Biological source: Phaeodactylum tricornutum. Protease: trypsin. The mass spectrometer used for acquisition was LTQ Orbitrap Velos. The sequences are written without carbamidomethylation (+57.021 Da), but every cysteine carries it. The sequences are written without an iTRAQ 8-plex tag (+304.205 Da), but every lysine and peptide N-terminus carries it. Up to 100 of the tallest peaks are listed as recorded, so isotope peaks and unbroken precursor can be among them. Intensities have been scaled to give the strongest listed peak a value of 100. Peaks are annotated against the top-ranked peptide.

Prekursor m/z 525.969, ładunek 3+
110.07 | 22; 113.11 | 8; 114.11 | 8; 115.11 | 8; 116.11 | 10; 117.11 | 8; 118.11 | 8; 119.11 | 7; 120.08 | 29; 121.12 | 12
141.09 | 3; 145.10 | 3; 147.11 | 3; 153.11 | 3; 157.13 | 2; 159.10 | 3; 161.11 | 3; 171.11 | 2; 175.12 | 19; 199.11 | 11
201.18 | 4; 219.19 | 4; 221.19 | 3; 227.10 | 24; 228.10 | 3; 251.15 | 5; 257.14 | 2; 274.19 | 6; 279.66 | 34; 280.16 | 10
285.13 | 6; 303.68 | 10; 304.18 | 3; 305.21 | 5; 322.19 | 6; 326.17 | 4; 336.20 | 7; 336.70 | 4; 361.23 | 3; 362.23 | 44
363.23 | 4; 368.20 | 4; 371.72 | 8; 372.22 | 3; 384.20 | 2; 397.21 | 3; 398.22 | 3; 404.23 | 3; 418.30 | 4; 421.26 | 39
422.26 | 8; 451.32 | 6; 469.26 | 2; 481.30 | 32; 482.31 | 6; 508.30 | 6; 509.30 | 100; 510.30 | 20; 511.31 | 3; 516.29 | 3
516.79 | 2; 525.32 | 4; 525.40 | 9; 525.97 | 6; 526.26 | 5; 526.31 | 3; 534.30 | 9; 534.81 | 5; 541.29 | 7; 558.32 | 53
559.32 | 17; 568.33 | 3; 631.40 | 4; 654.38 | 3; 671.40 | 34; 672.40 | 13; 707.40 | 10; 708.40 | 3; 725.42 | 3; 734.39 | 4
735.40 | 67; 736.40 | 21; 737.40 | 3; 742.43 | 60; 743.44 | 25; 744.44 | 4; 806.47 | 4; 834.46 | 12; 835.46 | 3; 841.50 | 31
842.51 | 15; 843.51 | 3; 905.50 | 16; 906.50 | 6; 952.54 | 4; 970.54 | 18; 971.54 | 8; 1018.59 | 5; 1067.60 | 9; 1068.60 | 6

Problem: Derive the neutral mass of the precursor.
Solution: 1574.885 Da, obtained as 3 × (m/z − 1.00728).

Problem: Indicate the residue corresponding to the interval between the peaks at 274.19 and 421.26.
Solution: That is a gap of 147.07, so it matches phenylalanine (F) (residue mass 147.07).

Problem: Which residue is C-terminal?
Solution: Arginine (R)

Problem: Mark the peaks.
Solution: 175.12: y1, 274.19: y2, 421.26: y3, 558.32: y4, 279.66: y4++, 671.40: y5, 336.20: y5++, 742.43: y6, 371.72: y6++, 841.50: y7, 970.54: y8, 1067.60: y9, 534.30: y9++, 362.23: b1, 509.30: b2, 735.40: b4, 834.46: b5, 905.50: b6, 1018.59: b7, 404.23: y3-NH3, 541.29: y4-NH3, 654.38: y5-NH3, 725.42: y6-NH3, 952.54: y8-H2O, 481.30: a2, 707.40: a4, 806.47: a5, 525.97: p+++, 171.11: internal VA, 199.11: internal PE-CO, 227.10: internal PE, 251.15: internal LH, 285.13: internal HF, 322.19: internal ALH, 326.17: internal PEV, 384.20: internal HFV, 397.21: internal PEVA, 398.22: internal LHF, 469.26: internal ALHF, 110.07: imm. H, 113.11: reporter ion, 114.11: reporter ion, 115.11: reporter ion, 116.11: reporter ion, 117.11: reporter ion, 118.11: reporter ion, 119.11: reporter ion, 121.12: reporter ion, 228.10: internal PE isotope, 280.16: y4++ isotope, 336.70: y5++ isotope, 363.23: b1 isotope, 372.22: y6++ isotope, 422.26: y3 isotope, 482.31: a2 isotope, 510.30: b2 isotope, 511.31: b2 2nd isotope, 534.81: y9++ isotope, 559.32: y4 isotope, 672.40: y5 isotope, 708.40: a4 isotope, 736.40: b4 isotope, 737.40: b4 2nd isotope, 743.44: y6 isotope, 744.44: y6 2nd isotope, 835.46: b5 isotope, 842.51: y7 isotope, 843.51: y7 2nd isotope, 906.50: b6 isotope, 971.54: y8 isotope, 1068.60: y9 isotope

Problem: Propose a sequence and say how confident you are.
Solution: GFPEVALHFVR
Estimated probability: 99%